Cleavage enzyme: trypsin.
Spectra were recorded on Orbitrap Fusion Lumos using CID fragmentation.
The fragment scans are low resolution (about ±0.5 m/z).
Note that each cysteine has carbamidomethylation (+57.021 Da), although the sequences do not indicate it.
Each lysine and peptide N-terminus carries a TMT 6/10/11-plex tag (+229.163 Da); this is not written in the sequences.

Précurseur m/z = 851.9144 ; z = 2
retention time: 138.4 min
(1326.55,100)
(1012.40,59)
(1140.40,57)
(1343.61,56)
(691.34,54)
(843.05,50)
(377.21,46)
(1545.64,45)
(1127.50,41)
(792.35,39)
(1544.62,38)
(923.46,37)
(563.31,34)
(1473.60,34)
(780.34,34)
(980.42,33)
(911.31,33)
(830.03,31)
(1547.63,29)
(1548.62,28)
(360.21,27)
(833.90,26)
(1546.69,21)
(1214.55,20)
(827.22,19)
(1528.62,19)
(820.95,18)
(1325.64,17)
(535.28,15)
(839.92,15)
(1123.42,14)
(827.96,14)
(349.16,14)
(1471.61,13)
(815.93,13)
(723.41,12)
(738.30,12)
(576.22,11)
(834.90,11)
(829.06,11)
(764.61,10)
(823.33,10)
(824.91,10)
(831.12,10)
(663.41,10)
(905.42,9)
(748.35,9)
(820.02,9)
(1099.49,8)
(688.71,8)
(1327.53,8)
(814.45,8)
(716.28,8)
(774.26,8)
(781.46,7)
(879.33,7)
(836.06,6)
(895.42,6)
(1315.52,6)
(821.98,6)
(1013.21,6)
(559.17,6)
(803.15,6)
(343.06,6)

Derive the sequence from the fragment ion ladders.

Precursor m/z = 851.9144, charge = 2+, neutral mass = 1701.814 Da.

y series, reading in from the C-terminus, initial value water plus a proton (19.018):
y? 360.21: +341.19 = a gap of unknown composition
y? 576.22: +216.01 = a gap consistent with D + T, or E + S
y? 723.41: +147.19 = F
y? 780.34: +56.93 = G
y? 911.31: +130.97 = M
y? 1012.40: +101.09 = T
y? 1140.40: +128.00 = Q
y? 1326.55: +186.15 = W
Intact peptide (MH+) less the final y ion: 376.27 = F with the terminal +229.16

Take a proton (1.007) as the start and read the b series from the N-terminus:
b1 377.21: +376.20 = F with the terminal +229.16
b2 563.31: +186.10 = W
b3 691.34: +128.03 = Q
b4 792.35: +101.01 = T
b5 923.46: +131.11 = M
b6 980.42: +56.96 = G
b7 1127.50: +147.08 = F
b8 1214.55: +87.05 = S
b9 1343.61: +129.06 = E
b10 1471.61: +128.00 = Q
b11 1528.62: +57.01 = G
Taking water and the last b ion from MH+ leaves 156.19 = R

Match: FWQTMGFSEQGR, calculated mass 1701.814 Da.

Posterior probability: 99%
Fragment ions: 360.21 y3, 576.22 y5, 723.41 y6, 780.34 y7, 911.31 y8, 1012.40 y9, 1140.40 y10, 1326.55 y11, 377.21 b1, 563.31 b2, 691.34 b3, 792.35 b4, 923.46 b5, 980.42 b6, 1127.50 b7, 1214.55 b8, 1343.61 b9, 1471.61 b10, 1528.62 b11, 343.06 y3-NH3, 559.17 y5-NH3, 1123.42 y10-NH3, 774.26 b4-H2O, 905.42 b5-H2O, 1325.64 b9-H2O, 349.16 a1, 535.28 a2, 663.41 a3, 895.42 a5, 1099.49 a7, 1315.52 a9, 843.05 p-H2O(2+), 781.46 y7 M+1, 1013.21 y9 M+1, 1327.53 y11 M+1